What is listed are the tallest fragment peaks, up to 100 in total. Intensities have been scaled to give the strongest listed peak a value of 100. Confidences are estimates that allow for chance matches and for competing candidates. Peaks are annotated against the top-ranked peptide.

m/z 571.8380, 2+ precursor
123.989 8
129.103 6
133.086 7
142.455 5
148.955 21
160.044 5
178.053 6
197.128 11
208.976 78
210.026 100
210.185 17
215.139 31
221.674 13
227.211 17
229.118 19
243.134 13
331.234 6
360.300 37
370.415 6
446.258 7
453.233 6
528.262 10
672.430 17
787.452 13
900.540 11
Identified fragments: 129.103 [y(1)-H2O], 215.139 [a(2)], 243.134 [b(2)], 331.234 [y(3)], 446.258 [y(4)], 453.233 [b(4)-H2O], 672.430 [y(6)], 787.452 [y(7)], 900.540 [y(8)]
Shortlist:
1. ELLDLIDALK, 0.99
PTMs: none | Elemental formula: C52H91N11O17 | Matched intensity: 23% | Backbone bonds with an ion: 5 of 9 | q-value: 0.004 | Residues the ladder does not order: E1-L2, A8-K10

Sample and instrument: Enzymatic digestion was performed using trypsin. The measurements were made on Orbitrap Fusion. Fragments with a clear isotope pattern were recalculated as singly charged ions.